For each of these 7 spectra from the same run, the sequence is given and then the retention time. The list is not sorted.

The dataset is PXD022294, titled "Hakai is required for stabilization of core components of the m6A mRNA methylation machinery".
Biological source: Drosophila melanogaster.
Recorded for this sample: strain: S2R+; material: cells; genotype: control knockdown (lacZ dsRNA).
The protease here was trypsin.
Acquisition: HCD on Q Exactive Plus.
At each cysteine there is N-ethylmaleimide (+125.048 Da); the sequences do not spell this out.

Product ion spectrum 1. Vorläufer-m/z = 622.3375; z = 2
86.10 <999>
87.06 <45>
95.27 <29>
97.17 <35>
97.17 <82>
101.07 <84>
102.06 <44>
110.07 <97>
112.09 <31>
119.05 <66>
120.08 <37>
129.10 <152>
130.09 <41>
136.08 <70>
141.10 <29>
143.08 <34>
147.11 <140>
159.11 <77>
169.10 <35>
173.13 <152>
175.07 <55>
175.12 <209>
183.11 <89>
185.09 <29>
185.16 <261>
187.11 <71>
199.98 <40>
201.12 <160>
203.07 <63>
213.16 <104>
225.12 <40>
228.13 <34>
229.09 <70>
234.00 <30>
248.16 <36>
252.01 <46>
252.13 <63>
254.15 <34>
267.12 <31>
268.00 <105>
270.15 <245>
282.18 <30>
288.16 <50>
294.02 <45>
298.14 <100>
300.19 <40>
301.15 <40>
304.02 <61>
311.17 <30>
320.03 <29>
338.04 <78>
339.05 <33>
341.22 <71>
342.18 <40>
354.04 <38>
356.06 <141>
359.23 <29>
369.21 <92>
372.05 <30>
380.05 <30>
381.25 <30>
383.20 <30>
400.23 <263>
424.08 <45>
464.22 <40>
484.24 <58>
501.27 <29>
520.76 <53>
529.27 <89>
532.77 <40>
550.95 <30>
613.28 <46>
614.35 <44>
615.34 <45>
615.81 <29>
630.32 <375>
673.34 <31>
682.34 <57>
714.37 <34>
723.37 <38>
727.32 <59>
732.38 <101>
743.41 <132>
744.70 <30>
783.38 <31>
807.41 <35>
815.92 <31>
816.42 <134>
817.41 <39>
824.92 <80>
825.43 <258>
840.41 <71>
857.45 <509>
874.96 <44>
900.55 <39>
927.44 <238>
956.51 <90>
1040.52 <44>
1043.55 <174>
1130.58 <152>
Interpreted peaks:
175.12 y1 +R
400.23 y3 +PQ
529.27 y4 +E
630.32 y5 +T
743.41 y6 +L
857.45 y7 +N
956.51 y8 +V
1043.55 y9 +S
1130.58 y10 +S
201.12 b2 +IS
288.16 b3 +S
501.27 b5 +VN
614.35 b6 +L
383.20 y3-NH3
183.11 b2-H2O
270.15 b3-H2O
369.21 b4-H2O
484.24 b5-NH3
173.13 a2
159.11 int SV-CO
169.10 int SV-H2O
175.07 int SS
187.11 int SV
228.13 int NL
301.15 int SVN
86.10 imm. L/I
87.06 imm. N
101.07 imm. Q
102.06 imm. E
112.09 imm. R-NH3
Call: ISSVNLTEPQR (0.99)
RT (min): 83.2

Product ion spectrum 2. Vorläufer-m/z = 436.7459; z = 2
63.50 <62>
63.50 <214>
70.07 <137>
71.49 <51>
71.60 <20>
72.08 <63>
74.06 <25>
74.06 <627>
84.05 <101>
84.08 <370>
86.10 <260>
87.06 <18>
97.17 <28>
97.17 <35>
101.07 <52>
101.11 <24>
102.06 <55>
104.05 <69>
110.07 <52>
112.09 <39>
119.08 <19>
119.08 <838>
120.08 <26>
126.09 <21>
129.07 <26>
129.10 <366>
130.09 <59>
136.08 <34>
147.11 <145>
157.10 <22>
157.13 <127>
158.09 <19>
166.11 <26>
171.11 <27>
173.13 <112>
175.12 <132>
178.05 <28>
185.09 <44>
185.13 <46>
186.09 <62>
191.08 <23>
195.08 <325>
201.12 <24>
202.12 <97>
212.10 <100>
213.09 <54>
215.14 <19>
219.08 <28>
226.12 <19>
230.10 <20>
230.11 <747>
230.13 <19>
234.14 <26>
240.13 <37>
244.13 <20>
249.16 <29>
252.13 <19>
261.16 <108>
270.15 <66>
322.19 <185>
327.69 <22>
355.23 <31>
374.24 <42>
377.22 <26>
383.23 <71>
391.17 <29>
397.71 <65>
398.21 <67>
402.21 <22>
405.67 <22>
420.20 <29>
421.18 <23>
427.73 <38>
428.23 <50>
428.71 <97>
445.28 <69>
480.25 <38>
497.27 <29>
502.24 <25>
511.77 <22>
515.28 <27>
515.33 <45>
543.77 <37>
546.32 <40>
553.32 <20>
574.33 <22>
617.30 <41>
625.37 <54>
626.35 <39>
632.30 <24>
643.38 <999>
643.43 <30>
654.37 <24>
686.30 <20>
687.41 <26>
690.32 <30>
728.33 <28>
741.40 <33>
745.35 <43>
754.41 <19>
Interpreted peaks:
147.11 y1 +K
261.16 y2 +N
374.24 y3 +L
445.28 y4 +A
546.32 y5 +T
643.38 y6 +P
322.19 y6^2
230.11 b2 +TQ
129.10 y1-H2O
130.09 y1-NH3
244.13 y2-NH3
625.37 y6-H2O
626.35 y6-NH3
754.41 y7-NH3
377.22 y7-H2O^2
212.10 b2-H2O
213.09 b2-NH3
74.06 a1
202.12 a2
428.23 precursor-NH3^2
157.13 int AL-CO
185.13 int AL
226.12 int QP
252.13 int PTA-H2O
270.15 int PTA
383.23 int PTAL
497.27 int PTALN
70.07 imm. P
84.05 imm. Q-NH3
84.08 imm. K-NH3
86.10 imm. L/I
87.06 imm. N
101.07 imm. Q
101.11 imm. K
Call: TQPTALNK (0.99)
RT (min): 25.1

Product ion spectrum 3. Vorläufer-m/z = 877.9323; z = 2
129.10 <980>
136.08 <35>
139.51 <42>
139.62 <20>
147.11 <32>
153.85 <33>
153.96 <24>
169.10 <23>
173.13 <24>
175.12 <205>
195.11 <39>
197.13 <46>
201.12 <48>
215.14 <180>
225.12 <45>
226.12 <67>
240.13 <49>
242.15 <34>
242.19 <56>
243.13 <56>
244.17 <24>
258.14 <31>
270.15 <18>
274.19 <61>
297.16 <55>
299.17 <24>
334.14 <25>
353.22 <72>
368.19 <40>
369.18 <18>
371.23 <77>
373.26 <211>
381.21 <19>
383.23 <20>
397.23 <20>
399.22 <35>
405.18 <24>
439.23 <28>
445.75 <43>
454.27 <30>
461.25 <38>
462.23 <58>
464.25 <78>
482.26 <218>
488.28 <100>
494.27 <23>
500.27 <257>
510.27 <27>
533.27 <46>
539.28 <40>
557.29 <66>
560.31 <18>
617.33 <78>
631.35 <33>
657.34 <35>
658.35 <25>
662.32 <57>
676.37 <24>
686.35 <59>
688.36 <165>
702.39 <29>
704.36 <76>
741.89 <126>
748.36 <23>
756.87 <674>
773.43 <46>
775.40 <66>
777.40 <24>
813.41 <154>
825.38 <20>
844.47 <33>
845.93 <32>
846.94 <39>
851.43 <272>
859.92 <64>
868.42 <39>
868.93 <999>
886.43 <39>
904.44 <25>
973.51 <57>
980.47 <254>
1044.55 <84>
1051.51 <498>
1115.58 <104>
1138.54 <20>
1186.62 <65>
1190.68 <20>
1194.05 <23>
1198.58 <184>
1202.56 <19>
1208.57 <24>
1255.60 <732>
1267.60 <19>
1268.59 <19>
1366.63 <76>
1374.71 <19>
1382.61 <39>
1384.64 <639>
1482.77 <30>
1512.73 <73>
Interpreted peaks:
175.12 y1 +R
274.19 y2 +V
373.26 y3 +V
488.28 y4 +D
617.33 y5 +E
688.36 y6 +A
851.43 y7 +Y
980.47 y8 +E
1051.51 y9 +A
1198.58 y10 +F
1255.60 y11 +G
1384.64 y12 +E
1512.73 y13 +K
756.87 y13^2
813.41 y14^2 +L
243.13 b2 +EL
371.23 b3 +K
500.27 b4 +E
557.29 b5 +G
704.36 b6 +F
775.40 b7 +A
904.44 b8 +E
1138.54 b10 +YA
1382.61 b12 +ED
1366.63 y12-H2O
748.36 y13-NH3^2
225.12 b2-H2O
353.22 b3-H2O
482.26 b4-H2O
539.28 b5-H2O
686.35 b6-H2O
886.43 b8-H2O
215.14 a2
676.37 a6
868.93 precursor-H2O^2
240.13 int KE-H2O
242.19 int LK
258.14 int KE
334.14 int EGF
405.18 int EGFA
462.23 int KEGF
136.08 imm. Y
Call: ELKEGFAEYAEDVVR (0.99)
RT (min): 146.2

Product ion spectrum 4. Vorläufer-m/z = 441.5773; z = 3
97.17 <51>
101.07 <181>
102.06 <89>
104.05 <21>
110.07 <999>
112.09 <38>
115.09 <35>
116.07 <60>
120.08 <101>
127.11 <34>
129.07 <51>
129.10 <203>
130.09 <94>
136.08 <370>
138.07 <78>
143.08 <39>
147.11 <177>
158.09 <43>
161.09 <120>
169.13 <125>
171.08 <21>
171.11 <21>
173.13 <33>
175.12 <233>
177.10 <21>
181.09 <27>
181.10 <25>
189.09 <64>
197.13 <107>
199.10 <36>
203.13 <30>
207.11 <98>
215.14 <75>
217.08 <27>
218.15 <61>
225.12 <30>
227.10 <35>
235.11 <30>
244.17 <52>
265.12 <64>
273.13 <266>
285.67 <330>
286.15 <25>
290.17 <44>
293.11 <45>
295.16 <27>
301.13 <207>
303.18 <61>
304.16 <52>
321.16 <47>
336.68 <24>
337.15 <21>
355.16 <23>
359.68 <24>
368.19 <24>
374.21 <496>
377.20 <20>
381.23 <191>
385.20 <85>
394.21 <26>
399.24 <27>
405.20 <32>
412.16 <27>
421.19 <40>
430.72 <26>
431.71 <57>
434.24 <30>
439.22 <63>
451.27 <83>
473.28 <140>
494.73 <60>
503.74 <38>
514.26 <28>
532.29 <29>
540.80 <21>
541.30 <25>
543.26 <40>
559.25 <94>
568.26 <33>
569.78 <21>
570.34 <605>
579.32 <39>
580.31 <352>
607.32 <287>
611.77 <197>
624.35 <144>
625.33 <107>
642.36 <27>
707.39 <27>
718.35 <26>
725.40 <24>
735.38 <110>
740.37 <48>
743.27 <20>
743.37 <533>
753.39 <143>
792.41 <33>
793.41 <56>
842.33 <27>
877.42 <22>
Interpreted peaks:
175.12 y1 +R
303.18 y2 +Q
374.21 y3 +A
473.28 y4 +V
570.34 y5 +P
285.67 y5^2
540.80 y9^2
399.24 b3 +ELR
625.33 b5 +PE
753.39 b6 +Q
377.20 b6^2
158.09 y1-NH3
286.15 y2-NH3
532.29 y9-NH3^2
225.12 b2-H2O
381.23 b3-H2O
607.32 b5-H2O
304.16 b5-H2O^2
735.38 b6-H2O
368.19 b6-H2O^2
102.06 a1
215.14 a2
725.40 a6
337.15 int PEQ-H2O
355.16 int PEQ
101.07 imm. Q
112.09 imm. R-NH3
541.30 y9^2 13C
Call: ELRPEQPVAQR (0.99)
RT (min): 49.5

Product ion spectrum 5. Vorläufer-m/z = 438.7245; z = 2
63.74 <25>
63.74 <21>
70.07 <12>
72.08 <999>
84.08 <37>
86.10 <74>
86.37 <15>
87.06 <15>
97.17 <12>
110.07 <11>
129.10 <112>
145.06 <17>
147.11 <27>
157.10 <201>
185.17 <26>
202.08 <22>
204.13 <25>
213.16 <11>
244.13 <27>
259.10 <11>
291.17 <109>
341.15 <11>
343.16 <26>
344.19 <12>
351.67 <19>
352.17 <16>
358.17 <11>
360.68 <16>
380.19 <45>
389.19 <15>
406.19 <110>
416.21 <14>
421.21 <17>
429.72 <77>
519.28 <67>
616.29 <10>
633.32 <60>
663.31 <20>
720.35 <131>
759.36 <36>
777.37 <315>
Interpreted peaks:
147.11 y1 +K
204.13 y2 +G
291.17 y3 +S
406.19 y4 +D
519.28 y5 +I
633.32 y6 +N
720.35 y7 +S
360.68 y7^2
777.37 y8 +G
389.19 y8^2
157.10 b2 +VG
244.13 b3 +S
358.17 b4 +N
616.29 y6-NH3
351.67 y7-H2O^2
352.17 y7-NH3^2
759.36 y8-H2O
380.19 y8-H2O^2
341.15 b4-NH3
129.10 a2
429.72 precursor-H2O^2
145.06 int GS
202.08 int SN
259.10 int GSN
343.16 int NID
72.08 imm. V
84.08 imm. K-NH3
86.10 imm. L/I
87.06 imm. N
Call: VGSNIDSGK (0.99)
RT (min): 18.2

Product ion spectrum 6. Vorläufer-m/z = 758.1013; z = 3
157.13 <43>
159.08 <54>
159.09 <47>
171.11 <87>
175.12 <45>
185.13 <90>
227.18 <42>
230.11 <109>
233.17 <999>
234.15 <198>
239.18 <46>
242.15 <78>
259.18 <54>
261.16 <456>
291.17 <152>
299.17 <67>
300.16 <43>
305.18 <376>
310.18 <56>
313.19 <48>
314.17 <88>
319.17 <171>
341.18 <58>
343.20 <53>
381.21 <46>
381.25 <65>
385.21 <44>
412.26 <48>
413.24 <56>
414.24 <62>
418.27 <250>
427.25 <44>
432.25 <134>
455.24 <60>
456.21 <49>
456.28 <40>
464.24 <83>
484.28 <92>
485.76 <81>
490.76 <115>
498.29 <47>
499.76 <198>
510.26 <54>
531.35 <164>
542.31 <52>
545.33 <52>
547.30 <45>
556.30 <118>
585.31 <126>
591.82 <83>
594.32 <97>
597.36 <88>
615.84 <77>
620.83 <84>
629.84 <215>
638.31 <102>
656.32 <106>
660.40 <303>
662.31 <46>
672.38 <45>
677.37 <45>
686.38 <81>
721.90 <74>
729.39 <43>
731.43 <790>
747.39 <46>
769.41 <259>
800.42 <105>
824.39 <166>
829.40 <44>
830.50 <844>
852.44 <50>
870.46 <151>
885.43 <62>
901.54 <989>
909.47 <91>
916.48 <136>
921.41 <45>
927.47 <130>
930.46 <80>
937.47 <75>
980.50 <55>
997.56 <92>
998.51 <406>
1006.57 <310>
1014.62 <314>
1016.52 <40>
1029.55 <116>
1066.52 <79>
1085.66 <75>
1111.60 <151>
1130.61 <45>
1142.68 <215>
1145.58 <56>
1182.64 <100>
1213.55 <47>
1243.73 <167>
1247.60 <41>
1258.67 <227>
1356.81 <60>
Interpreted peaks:
234.15 y2 +SK
305.18 y3 +A
418.27 y4 +I
531.35 y5 +L
660.40 y6 +E
731.43 y7 +A
830.50 y8 +V
901.54 y9 +A
1014.62 y10 +L
1085.66 y11 +A
1142.68 y12 +G
1243.73 y13 +T
1356.81 y14 +L
1006.57 y20^2
261.16 b2 +LF
916.48 b8
1130.61 b10 +LT
594.32 b11^2 +G
1258.67 b12 +A
629.84 b12^2
686.38 b13^2 +L
721.90 b14^2 +A
997.56 y20-H2O^2
585.31 b11-H2O^2
620.83 b12-H2O^2
677.37 b13-H2O^2
233.17 a2
157.13 int AL-CO
159.08 int TG
171.11 int AV
185.13 int AL
227.18 int LL
230.11 int TGA
242.15 int GAL
300.16 int VAE
313.19 int GALA
314.17 int AEL
341.18 int PDK
343.20 int LTGA
413.24 int VAEL
427.25 int AELI
456.21 int PDKD
656.32 int PDKDSL
Call: LFPDKDSLLTGALAVAELIASK (0.99)
RT (min): 217.4

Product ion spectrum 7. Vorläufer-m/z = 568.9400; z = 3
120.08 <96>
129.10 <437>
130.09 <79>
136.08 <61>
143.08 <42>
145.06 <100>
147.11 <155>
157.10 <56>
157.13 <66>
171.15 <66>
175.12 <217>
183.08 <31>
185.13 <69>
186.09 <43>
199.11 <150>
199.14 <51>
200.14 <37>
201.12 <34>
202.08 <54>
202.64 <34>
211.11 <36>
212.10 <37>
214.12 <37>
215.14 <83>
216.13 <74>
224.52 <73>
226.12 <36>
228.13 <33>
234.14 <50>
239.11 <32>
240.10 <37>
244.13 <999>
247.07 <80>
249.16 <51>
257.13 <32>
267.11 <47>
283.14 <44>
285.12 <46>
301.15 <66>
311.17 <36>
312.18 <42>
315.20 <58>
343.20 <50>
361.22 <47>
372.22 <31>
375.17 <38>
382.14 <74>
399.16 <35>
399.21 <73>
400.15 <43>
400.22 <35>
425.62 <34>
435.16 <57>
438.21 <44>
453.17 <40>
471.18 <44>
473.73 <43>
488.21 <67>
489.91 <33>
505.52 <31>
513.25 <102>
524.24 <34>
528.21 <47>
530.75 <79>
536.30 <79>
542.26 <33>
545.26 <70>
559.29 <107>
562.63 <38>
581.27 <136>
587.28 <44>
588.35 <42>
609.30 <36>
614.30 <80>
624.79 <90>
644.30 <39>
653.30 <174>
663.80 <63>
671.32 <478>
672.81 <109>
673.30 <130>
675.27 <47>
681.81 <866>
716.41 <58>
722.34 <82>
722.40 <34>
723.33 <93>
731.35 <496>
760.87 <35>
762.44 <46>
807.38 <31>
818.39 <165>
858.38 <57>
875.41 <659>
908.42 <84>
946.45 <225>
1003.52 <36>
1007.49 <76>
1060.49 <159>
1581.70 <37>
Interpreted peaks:
175.12 y1 +R
312.18 y2 +H
399.21 y3 +S
513.25 y4 +N
614.30 y5 +T
671.32 y6 +G
818.39 y7 +F
875.41 y8 +G
438.21 y8^2
946.45 y9 +A
473.73 y9^2
1060.49 y10 +N
530.75 y10^2
581.27 y11^2 +T
624.79 y12^2 +S
653.30 y13^2 +G
681.81 y14^2 +G
731.35 y15^2 +V
145.06 b2 +SG
244.13 b3 +V
343.20 b4 +V
400.22 b5 +G
858.38 y8-NH3
644.30 y13-H2O^2
672.81 y14-H2O^2
673.30 y14-NH3^2
722.34 y15-H2O^2
226.12 b3-H2O
216.13 a3
315.20 a4
372.22 a5
129.10 int GV-CO
157.10 int GV
171.15 int VV-CO
186.09 int NA
199.14 int VV
202.08 int NS
214.12 int VGG
301.15 int VGGS
120.08 imm. F
Call: SGVVGGSTNAGFGTNSHR (0.99)
RT (min): 59.5